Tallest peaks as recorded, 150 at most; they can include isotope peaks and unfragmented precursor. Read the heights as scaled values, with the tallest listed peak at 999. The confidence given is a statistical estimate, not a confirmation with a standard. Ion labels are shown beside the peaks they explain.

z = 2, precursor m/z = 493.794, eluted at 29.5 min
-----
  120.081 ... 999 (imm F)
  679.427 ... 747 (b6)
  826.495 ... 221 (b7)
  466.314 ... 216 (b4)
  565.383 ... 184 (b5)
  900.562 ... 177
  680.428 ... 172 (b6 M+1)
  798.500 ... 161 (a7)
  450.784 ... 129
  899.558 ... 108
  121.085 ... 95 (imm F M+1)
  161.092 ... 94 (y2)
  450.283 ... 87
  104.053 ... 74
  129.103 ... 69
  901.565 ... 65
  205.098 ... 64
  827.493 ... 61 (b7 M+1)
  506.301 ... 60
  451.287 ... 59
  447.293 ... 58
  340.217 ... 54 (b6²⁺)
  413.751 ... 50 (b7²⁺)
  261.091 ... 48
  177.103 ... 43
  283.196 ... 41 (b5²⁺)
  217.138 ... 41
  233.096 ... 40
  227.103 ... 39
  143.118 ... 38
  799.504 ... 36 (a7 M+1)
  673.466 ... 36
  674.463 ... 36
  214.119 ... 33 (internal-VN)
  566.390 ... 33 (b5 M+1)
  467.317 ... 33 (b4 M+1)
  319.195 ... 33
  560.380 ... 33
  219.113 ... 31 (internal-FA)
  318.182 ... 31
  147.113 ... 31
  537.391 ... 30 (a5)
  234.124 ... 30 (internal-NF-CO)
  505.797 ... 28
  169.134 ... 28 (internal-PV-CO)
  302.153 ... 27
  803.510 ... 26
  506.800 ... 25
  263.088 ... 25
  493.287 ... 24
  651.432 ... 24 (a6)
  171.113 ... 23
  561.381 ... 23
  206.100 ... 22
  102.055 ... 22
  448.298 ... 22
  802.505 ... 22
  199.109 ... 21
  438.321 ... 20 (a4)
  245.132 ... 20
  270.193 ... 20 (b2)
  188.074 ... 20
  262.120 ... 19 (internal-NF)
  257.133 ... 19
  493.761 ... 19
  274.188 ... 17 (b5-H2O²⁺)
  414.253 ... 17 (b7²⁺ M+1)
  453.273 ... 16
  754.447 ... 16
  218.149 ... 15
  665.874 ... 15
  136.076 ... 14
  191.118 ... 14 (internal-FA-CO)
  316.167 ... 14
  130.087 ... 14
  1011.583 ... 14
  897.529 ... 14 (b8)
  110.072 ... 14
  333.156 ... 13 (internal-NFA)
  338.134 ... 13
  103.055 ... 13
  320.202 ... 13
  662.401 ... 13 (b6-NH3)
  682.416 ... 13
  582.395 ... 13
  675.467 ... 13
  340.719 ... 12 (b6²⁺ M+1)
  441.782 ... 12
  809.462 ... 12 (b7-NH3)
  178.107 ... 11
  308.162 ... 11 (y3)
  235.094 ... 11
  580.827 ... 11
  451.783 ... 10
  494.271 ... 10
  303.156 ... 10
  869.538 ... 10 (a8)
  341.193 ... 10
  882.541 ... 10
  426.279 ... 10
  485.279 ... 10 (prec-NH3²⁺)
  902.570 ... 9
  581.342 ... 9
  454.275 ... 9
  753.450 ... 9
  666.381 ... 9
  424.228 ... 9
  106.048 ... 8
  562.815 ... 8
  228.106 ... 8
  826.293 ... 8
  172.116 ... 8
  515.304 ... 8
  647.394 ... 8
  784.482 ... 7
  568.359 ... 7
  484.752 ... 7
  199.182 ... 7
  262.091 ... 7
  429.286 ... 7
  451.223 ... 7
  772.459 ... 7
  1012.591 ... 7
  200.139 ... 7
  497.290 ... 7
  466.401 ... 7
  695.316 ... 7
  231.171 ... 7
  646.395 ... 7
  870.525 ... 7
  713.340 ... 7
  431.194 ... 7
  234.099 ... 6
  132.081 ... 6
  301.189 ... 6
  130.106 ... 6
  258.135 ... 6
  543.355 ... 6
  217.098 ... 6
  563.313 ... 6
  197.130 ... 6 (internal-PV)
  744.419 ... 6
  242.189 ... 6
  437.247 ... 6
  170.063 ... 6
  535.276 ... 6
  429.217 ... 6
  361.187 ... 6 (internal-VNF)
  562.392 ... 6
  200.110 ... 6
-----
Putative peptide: RLPVVNFAA
Confidence: 99%
Modified residues: none; Elemental formula: C46H75N13O11; Matched intensity: 60%; Bonds covered: 6 of 8; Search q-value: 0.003; Taxon: Methanococcus maripaludis; Termini: one end was not made by the enzyme

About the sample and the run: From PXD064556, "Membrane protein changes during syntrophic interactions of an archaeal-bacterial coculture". Organisms in this study: Nitratidesulfovibrio vulgaris str. Hildenborough and Methanococcus maripaludis S2. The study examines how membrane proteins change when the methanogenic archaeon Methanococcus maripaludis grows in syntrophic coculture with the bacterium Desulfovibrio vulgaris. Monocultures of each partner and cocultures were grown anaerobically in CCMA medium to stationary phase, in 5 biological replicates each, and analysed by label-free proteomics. Sample details: treatment: monoculture; material: whole cells; medium: CCMA medium, anaerobic, 37 °C; time: stationary phase. The peptides come from proteins digested with trypsin. Mass spectrometer Orbitrap Exploris 480, fragmentation HCD.